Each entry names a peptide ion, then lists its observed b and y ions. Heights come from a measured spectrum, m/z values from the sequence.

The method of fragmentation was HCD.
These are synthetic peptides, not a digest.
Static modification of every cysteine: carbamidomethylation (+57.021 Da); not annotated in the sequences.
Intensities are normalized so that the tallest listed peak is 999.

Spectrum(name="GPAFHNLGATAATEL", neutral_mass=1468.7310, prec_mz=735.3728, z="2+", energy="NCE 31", peaks=[(132.102, 132, "y1"), (155.081, 229, "b2"), (226.119, 386, "b3"), (261.145, 243, "y2"), (362.192, 354, "y3"), (373.187, 70, "b4"), (397.701, 12, "b8 2+"), (433.219, 158, "b9 2+"), (433.229, 158, "y4"), (483.743, 379, "b10 2+"), (504.266, 60, "y5"), (510.246, 999, "b5"), (519.262, 551, "b11 2+"), (554.780, 211, "b12 2+"), (605.304, 219, "b13 2+"), (605.314, 219, "y6"), (624.289, 172, "b6"), (669.826, 55, "b14 2+"), (737.373, 393, "b7"), (794.394, 188, "b8"), (865.432, 492, "b9"), (966.479, 410, "b10"), (1037.516, 520, "b11"), (1097.559, 17, "y11"), (1108.553, 651, "b12"), (1209.601, 219, "b13"), (1338.644, 49, "b14")])

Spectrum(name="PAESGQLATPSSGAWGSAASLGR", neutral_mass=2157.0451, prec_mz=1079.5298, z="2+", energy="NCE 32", peaks=[(169.097, 126, "b2"), (175.119, 37, "y1"), (232.140, 56, "y2"), (298.140, 269, "b3"), (345.224, 34, "y3"), (385.172, 120, "b4"), (432.257, 72, "y4"), (442.193, 47, "b5"), (503.294, 54, "y5"), (570.252, 256, "b6"), (574.331, 47, "y6"), (652.323, 24, "y14 2+"), (661.363, 44, "y7"), (683.336, 161, "b7"), (718.384, 109, "y8"), (738.365, 15, "y16 2+"), (754.373, 95, "b8"), (855.421, 72, "b9"), (904.464, 91, "y9"), (975.501, 28, "y10"), (1032.522, 83, "y11"), (1039.505, 10, "b11"), (1119.554, 51, "y12"), (1206.586, 65, "y13"), (1254.596, 12, "b14"), (1303.639, 999, "y14"), (1404.687, 346, "y15"), (1475.724, 332, "y16"), (1588.808, 137, "y17"), (1716.866, 20, "y18"), (1773.888, 26, "y19"), (1860.920, 22, "y20")])

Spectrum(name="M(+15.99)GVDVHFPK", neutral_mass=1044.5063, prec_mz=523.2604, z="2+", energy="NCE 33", peaks=[(147.113, 272, "y1"), (205.064, 248, "b2"), (244.166, 999, "y2"), (264.650, 11, "y4 2+"), (304.133, 264, "b3"), (314.184, 20, "y5 2+"), (328.147, 18, "b6 2+"), (371.698, 46, "y6 2+"), (391.234, 378, "y3"), (401.681, 8, "b7 2+"), (419.159, 98, "b4"), (421.232, 59, "y7 2+"), (449.743, 43, "y8 2+"), (518.228, 80, "b5"), (528.293, 181, "y4"), (742.388, 536, "y6"), (802.355, 109, "b7"), (841.457, 130, "y7"), (898.478, 222, "y8")])

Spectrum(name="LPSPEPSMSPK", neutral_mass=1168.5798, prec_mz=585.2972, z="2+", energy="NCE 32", peaks=[(147.113, 91, "y1"), (211.144, 345, "b2"), (244.166, 249, "y2"), (298.176, 263, "b3"), (323.665, 57, "y6 2+"), (331.198, 111, "y3"), (388.186, 7, "y7 2+"), (395.229, 12, "b4"), (436.713, 875, "y8 2+"), (462.238, 27, "y4"), (480.229, 214, "y9 2+"), (524.271, 35, "b5"), (528.755, 673, "y10 2+"), (549.270, 33, "y5"), (646.323, 855, "y6"), (775.365, 108, "y7"), (839.397, 8, "b8"), (872.418, 999, "y8"), (926.429, 33, "b9"), (959.450, 662, "y9"), (1056.503, 152, "y10")])

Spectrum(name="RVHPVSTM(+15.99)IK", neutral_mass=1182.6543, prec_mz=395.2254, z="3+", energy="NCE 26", peaks=[(147.113, 91, "y1"), (197.121, 146, "b3 2+"), (245.648, 66, "b4 2+"), (256.177, 58, "b2"), (260.197, 32, "y2"), (295.182, 78, "b5 2+"), (338.698, 26, "b6 2+"), (389.222, 81, "b7 2+"), (393.236, 999, "b3"), (396.220, 583, "y7 2+"), (407.232, 26, "y3"), (462.740, 47, "b8 2+"), (464.750, 9, "y8 2+"), (490.288, 13, "b4"), (508.280, 44, "y4"), (589.357, 29, "b5"), (595.312, 603, "y5"), (676.389, 9, "b6"), (694.380, 169, "y6"), (777.437, 12, "b7"), (791.433, 86, "y7"), (924.472, 24, "b8")])

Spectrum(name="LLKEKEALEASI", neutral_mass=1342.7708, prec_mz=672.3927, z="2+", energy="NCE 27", peaks=[(132.102, 187, "y1"), (219.134, 817, "y2"), (227.175, 370, "b2"), (290.171, 227, "y3"), (355.270, 60, "b3"), (419.214, 142, "y4"), (463.289, 80, "b8 2+"), (484.313, 167, "b4"), (527.811, 307, "b9 2+"), (532.298, 91, "y5"), (559.309, 689, "y10 2+"), (563.329, 891, "b10 2+"), (603.335, 36, "y6"), (606.845, 999, "b11 2+"), (612.408, 74, "b5"), (615.851, 371, "y11 2+"), (732.377, 37, "y7"), (741.451, 118, "b6"), (812.488, 212, "b7"), (860.472, 135, "y8"), (925.572, 422, "b8"), (989.515, 271, "y9"), (1054.614, 524, "b9"), (1117.610, 429, "y10"), (1125.651, 570, "b10"), (1212.683, 143, "b11"), (1230.694, 53, "y11")])

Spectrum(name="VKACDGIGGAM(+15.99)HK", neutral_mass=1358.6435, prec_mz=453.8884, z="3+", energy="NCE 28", peaks=[(147.113, 72, "y1"), (228.171, 38, "b2"), (280.136, 87, "y5 2+"), (284.172, 42, "y2"), (308.647, 527, "y6 2+"), (316.147, 80, "b6 2+"), (365.189, 75, "y7 2+"), (393.700, 41, "y8 2+"), (451.213, 53, "y9 2+"), (502.244, 89, "y4"), (559.266, 194, "y5"), (566.747, 350, "y11 2+"), (574.265, 84, "b5"), (616.287, 999, "y6"), (630.795, 177, "y12 2+"), (631.287, 592, "b6"), (744.371, 102, "b7")])

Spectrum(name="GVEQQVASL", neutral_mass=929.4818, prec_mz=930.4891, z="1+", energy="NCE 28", peaks=[(157.097, 138, "b2"), (219.134, 120, "y2"), (286.140, 319, "b3"), (414.198, 374, "b4"), (517.298, 235, "y5"), (542.257, 924, "b5"), (641.325, 999, "b6"), (712.362, 486, "b7"), (799.394, 626, "b8")])

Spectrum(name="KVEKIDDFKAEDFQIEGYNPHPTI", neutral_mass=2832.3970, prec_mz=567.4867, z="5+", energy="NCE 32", peaks=[(132.102, 723, "y1"), (200.136, 29, "b5 3+"), (228.171, 100, "b2"), (233.150, 86, "y2"), (282.661, 63, "y5 2+"), (330.202, 889, "y3"), (357.213, 180, "b3"), (414.727, 41, "b7 2+"), (467.261, 493, "y4"), (473.577, 162, "b12 3+"), (485.308, 115, "b4"), (522.600, 585, "b13 3+"), (552.308, 52, "b9 2+"), (564.314, 786, "y5"), (565.286, 700, "b14 3+"), (587.827, 50, "b10 2+"), (598.392, 123, "b5"), (652.348, 278, "b11 2+"), (678.357, 236, "y6"), (709.862, 340, "b12 2+"), (713.419, 115, "b6"), (719.356, 84, "b18 3+"), (783.396, 643, "b13 2+"), (828.446, 111, "b7"), (841.420, 79, "y7"), (847.425, 999, "b14 2+"), (898.442, 440, "y8"), (903.967, 72, "b15 2+"), (975.515, 104, "b8"), (1003.486, 66, "y17 2+"), (1027.484, 81, "y9")])

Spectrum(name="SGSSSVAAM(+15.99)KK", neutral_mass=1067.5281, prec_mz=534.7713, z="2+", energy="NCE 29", peaks=[(145.061, 325, "b2"), (147.113, 249, "y1"), (232.093, 374, "b3"), (275.208, 63, "y2"), (319.125, 63, "b4"), (419.229, 312, "y8 2+"), (422.243, 94, "y3"), (462.745, 614, "y9 2+"), (491.255, 278, "y10 2+"), (493.280, 362, "y4"), (564.317, 999, "y5"), (663.386, 537, "y6"), (750.418, 575, "y7"), (837.450, 300, "y8"), (924.482, 67, "y9")])

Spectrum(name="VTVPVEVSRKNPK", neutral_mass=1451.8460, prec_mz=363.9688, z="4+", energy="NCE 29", peaks=[(147.113, 85, "y1"), (201.123, 222, "b2"), (244.166, 292, "y2"), (276.840, 29, "y7 3+"), (300.192, 58, "b3"), (321.706, 12, "y5 2+"), (358.208, 37, "y3"), (365.222, 193, "y6 2+"), (385.228, 470, "y10 3+"), (397.245, 229, "b4"), (414.756, 502, "y7 2+"), (418.251, 8, "y11 3+"), (479.277, 999, "y8 2+"), (496.313, 27, "b5"), (528.812, 227, "y9 2+"), (577.338, 659, "y10 2+"), (642.405, 7, "y5"), (729.437, 59, "y6"), (811.456, 16, "b8"), (828.505, 25, "y7"), (957.548, 44, "y8"), (1056.616, 12, "y9")])

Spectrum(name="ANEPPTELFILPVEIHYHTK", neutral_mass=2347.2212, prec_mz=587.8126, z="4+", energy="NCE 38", peaks=[(147.113, 323, "y1"), (186.087, 362, "b2"), (229.119, 90, "y5 3+"), (248.160, 230, "y2"), (315.130, 88, "b3"), (385.219, 232, "y3"), (464.238, 33, "y7 2+"), (509.235, 41, "b5"), (513.772, 107, "y8 2+"), (548.283, 285, "y4"), (562.298, 999, "y9 2+"), (610.283, 49, "b6"), (618.840, 162, "y10 2+"), (685.342, 619, "y5"), (739.326, 420, "b7"), (798.426, 335, "y6"), (852.410, 238, "b8"), (927.468, 457, "y7"), (999.478, 44, "b9"), (1026.537, 196, "y8"), (1123.589, 527, "y9"), (1236.674, 36, "y10")])